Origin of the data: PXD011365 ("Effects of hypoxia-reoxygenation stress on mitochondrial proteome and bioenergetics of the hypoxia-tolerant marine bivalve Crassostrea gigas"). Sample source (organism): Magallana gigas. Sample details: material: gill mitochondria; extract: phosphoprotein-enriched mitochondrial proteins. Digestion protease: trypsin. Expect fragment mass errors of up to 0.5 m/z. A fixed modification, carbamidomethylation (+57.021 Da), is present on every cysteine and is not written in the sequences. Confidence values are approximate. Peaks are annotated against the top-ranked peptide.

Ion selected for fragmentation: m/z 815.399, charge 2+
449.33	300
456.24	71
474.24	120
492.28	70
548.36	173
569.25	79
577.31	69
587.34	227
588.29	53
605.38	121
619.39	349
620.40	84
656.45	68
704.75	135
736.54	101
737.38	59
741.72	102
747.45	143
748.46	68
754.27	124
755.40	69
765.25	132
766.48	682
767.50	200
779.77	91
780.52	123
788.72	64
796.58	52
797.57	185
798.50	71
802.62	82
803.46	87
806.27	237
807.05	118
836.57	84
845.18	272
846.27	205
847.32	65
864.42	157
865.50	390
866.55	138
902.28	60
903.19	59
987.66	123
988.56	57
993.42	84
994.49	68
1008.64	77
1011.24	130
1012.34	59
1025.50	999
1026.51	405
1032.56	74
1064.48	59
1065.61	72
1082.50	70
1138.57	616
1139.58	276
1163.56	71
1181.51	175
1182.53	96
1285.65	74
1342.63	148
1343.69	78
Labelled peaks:
y4	449.33
y5	548.36
y6	619.39
y7	766.48
y8	865.50
y9	1025.50
y10	1138.57
y11	1285.65
y12	1342.63
y13^2	736.54
b5	492.28
b6	605.38
b7	765.25
b8	864.42
b10	1082.50
b11	1181.51
b5-H2O	474.24
b6-H2O	587.34
b7-H2O	747.45
b9-H2O	993.42
b10-H2O	1064.48
b11-H2O	1163.56
a6	577.31
p-H2O^2	806.27
b6-H2O M+1	588.29
y6 M+1	620.40
y7 M+1	767.50
y8 M+1	866.55
y9 M+1	1026.51
y10 M+1	1139.58
b11 M+1	1182.53
y12 M+1	1343.69
Peptide call: TGEGFLCVFAVNSTK
Probability: 99%
Calculated monoisotopic mass: 1628.7868 Da; Cleavages seen: 10 of 14; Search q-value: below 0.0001; Observed mass: 1628.783 Da; Residues the ladder does not order: T1-G2, N12-K15